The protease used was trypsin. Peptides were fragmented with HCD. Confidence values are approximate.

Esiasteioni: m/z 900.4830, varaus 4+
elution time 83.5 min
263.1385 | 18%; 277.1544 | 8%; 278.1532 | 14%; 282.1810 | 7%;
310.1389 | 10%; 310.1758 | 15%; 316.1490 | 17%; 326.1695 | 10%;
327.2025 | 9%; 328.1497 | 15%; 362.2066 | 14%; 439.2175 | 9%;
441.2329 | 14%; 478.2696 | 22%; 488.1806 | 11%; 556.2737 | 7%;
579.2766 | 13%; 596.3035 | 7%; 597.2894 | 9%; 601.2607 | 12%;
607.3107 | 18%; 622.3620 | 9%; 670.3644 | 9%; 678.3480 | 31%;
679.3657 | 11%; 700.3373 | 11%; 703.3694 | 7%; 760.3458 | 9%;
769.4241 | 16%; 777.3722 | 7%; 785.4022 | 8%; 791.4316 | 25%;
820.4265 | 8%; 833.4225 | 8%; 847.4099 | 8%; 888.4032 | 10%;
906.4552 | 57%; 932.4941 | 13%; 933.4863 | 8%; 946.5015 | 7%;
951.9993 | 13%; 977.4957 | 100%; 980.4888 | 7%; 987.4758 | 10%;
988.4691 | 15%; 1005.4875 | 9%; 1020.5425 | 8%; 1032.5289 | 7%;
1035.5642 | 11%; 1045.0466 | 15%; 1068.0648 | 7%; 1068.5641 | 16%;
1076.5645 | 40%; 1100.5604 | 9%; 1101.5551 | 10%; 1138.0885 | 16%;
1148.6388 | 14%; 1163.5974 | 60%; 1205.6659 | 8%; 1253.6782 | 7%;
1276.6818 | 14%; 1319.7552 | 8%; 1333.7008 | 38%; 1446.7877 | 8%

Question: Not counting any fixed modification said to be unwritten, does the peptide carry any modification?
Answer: No modifications to list.

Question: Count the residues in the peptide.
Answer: A total of 33 residues.

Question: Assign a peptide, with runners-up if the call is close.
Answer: QVVESAYEVIKLKGYTSWAIGLSVADLAESIMK (99%)

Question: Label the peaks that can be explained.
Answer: 977.4957 y9 | 1163.5974 y11 | 906.4552 y8 | 1076.5645 y10 | 1333.7008 y13 | 678.3480 y6 | 791.4316 y7 | 478.2696 y4 | 607.3107 y5 | 316.1490 int. VES | 1068.5641 b19-H2O^2+i | 310.1758 b3-NH3 | 988.4691 b9-NH3 | 1276.6818 y12 | 278.1532 y2 | 888.4032 b8-H2O | 987.4758 b9-H2O | 1101.5551 b10-NH3 | 327.2025 b3 | 760.3458 b7-NH3 | 1005.4875 b9 | 597.2894 b6-NH3 | 439.2175 b4-NH3 | 1100.5604 b10-H2O | 1446.7877 y14 | 1068.0648 b19-H2O^2 | 777.3722 b7 | 596.3035 b6-H2O | 946.5015 y18^2

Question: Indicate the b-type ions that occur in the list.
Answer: b3, b7 and b9.